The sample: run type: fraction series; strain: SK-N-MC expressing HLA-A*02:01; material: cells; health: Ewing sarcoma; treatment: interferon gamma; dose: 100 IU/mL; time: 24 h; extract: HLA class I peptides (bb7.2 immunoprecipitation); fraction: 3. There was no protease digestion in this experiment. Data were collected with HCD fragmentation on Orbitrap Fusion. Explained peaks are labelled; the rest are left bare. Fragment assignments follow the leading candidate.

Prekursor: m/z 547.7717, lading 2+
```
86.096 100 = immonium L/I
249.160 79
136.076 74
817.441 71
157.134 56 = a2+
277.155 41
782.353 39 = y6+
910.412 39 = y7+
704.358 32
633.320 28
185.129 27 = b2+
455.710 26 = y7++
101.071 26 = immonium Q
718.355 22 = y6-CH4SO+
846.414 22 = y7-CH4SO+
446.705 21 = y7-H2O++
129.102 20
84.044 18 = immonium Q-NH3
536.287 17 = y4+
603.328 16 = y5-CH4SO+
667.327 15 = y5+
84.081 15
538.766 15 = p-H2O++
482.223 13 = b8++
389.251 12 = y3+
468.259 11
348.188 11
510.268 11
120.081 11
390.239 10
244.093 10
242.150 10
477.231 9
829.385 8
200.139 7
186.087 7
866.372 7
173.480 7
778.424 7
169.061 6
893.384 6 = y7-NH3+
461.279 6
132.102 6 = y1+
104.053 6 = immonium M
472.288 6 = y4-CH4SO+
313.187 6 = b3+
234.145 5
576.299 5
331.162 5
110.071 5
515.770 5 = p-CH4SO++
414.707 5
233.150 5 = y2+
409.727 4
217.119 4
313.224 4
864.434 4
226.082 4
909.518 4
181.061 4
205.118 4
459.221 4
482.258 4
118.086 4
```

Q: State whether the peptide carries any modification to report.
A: Yes; oxidation on M6.

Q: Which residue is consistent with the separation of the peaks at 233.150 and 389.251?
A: Delta = 156.101; match: arginine (R) (residue mass 156.101).

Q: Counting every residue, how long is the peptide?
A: Its length is 9 residues.

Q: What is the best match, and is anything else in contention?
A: ALQDMM(ox)RTL, probability 98%

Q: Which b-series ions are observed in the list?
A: b2, b3 and b8.